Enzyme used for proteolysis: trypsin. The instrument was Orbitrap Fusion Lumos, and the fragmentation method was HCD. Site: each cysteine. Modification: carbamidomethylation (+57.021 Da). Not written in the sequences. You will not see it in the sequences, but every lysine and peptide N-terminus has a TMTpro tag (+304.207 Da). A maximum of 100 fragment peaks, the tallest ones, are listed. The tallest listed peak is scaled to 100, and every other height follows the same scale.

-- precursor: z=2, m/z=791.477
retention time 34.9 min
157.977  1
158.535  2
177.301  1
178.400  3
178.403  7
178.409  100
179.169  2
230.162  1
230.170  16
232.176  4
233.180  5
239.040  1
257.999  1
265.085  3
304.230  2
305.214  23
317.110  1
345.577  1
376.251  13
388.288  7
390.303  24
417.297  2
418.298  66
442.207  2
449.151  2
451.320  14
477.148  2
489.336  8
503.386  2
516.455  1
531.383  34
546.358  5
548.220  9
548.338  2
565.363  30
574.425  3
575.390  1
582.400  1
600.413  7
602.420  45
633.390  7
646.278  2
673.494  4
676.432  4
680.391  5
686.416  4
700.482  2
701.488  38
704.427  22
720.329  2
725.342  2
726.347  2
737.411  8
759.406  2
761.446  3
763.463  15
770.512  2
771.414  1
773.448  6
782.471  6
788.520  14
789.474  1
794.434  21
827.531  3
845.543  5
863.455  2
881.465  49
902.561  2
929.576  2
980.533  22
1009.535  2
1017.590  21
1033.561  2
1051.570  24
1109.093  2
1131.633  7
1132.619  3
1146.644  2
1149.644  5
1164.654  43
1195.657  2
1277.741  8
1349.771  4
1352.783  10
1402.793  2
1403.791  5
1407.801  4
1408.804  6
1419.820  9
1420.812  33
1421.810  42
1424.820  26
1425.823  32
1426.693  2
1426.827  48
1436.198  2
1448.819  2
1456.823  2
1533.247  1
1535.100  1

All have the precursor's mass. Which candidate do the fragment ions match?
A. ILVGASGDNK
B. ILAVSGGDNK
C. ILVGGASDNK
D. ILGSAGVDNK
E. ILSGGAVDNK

B - ILAVSGGDNK. Looking at matched b and y ions, we get 12 for A, 18 for B, 10 for C, 10 for D and 10 for E.

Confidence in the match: near certain, 99%
Ion assignments:
305.214 → whole tag
317.110 → SGGD internal
390.303 → a1
418.298 → b1
451.320 → y1
503.386 → a2
531.383 → b2
548.338 → y2-NH3
565.363 → y2
574.425 → a3
602.420 → b3
673.494 → a4
680.391 → y3
701.488 → b4
737.411 → y4
770.512 → b5-H2O
782.471 → prec-H2O^2
788.520 → b5
794.434 → y5
827.531 → b6-H2O
845.543 → b6
863.455 → y6-H2O
881.465 → y6
902.561 → b7
980.533 → y7
1017.590 → b8
1033.561 → y8-H2O
1051.570 → y8
1131.633 → b9
1146.644 → y9-H2O
1164.654 → y9